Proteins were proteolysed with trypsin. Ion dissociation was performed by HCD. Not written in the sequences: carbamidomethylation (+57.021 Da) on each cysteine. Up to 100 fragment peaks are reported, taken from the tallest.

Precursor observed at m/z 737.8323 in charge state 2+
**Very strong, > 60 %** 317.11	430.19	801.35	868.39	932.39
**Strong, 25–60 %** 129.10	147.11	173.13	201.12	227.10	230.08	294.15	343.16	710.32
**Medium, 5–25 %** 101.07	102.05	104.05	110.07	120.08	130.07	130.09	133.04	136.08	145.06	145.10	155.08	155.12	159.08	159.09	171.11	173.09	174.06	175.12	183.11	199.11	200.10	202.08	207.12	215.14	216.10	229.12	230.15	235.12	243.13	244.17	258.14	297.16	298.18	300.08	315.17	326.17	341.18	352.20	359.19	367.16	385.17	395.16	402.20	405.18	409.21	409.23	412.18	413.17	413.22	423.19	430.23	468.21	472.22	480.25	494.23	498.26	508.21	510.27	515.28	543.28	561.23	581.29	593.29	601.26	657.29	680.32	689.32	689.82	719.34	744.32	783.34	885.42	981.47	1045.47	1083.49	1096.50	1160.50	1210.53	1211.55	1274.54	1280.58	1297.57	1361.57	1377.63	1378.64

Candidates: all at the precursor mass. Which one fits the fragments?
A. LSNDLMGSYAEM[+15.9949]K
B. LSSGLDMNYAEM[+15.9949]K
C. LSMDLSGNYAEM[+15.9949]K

Candidate A: LSNDLMGSYAEM[+15.9949]K.

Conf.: 99%
Fragment ions:
m/z 147.11: y1 +K
m/z 294.15: y2 +M[+15.9949]
m/z 423.19: y3 +E
m/z 494.23: y4 +A
m/z 657.29: y5 +Y
m/z 744.32: y6 +S
m/z 801.35: y7 +G
m/z 932.39: y8 +M
m/z 1045.47: y9 +L
m/z 1160.50: y10 +D
m/z 1274.54: y11 +N
m/z 1361.57: y12 +S
m/z 201.12: b2 +LS
m/z 315.17: b3 +N
m/z 430.19: b4 +D
m/z 543.28: b5 +L
m/z 129.10: y1-18
m/z 130.09: y1-17
m/z 230.15: y2-64
m/z 359.19: y3-64
m/z 405.18: y3-18
m/z 430.23: y4-64
m/z 593.29: y5-64
m/z 680.32: y6-64
m/z 783.34: y7-18
m/z 868.39: y8-64
m/z 981.47: y9-64
m/z 1096.50: y10-64
m/z 1297.57: y12-64
m/z 183.11: b2-18
m/z 297.16: b3-18
m/z 412.18: b4-18
m/z 413.17: b4-17
m/z 173.13: a2
m/z 402.20: a4
m/z 515.28: a5
m/z 317.11: SND internal
m/z 343.16: NDL internal
m/z 102.05: imm. E
m/z 104.05: imm. M
m/z 136.08: imm. Y